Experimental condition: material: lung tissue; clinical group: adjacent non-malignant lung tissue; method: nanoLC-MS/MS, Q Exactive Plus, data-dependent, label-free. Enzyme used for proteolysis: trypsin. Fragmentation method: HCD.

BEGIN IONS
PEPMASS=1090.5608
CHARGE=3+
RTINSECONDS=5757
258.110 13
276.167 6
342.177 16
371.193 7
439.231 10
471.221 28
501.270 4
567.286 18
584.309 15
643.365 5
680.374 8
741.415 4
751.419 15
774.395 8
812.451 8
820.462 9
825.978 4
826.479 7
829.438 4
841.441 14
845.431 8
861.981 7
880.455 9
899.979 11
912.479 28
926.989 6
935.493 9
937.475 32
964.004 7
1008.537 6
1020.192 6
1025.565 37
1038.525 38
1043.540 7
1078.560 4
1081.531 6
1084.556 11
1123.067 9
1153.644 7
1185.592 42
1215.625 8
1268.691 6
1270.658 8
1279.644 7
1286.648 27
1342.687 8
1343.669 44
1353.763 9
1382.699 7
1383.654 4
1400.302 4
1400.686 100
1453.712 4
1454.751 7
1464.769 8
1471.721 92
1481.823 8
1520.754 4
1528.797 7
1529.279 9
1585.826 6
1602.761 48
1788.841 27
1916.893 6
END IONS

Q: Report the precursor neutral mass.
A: 3268.661 Da, where the mass equals 3 times (m/z − 1.00728).

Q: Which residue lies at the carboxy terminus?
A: R = arginine.

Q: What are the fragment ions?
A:
y13	1400.69
y14	1471.72
y15	1602.76
y12	1343.67
y10	1185.59
y9	1038.53
b9	1025.57
y8	937.48
b8	912.48
b4	471.22
y16	1788.84
y11	1286.65
y4	567.29
b3	342.18
b5	584.31
y6	751.42
b7	841.44
internal QE	258.11
precursor-H2O+++	1084.56
b15++	899.98
y3	439.23
y7	880.46
b12	1353.76
y20++	1123.07
b16++	935.49
y5	680.37
y23-H2O++	1270.66
b13	1481.82
y26++	1464.77
y27++	1528.80
b17++	964.00
internal QEL	371.19
b10	1153.64
y23++	1279.64
b9-NH3	1008.54
y17	1916.89
y2	276.17
b16-NH3++	926.99
b13++	741.42
y14-H2O	1453.71
y13-NH3	1383.65

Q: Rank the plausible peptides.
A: NVQELKEAIKSLQWMAGGTFTGEALQYTR [high]

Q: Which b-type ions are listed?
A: b3, b4, b5, b7, b8, b9, b10, b12, b13, b15, b16 and b17.

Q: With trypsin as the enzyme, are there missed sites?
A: 2, on the C-terminal side of K6 and K10.

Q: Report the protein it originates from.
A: Collagen alpha-1(VI) chain (COL6A1, P12109), residues 683 to 711.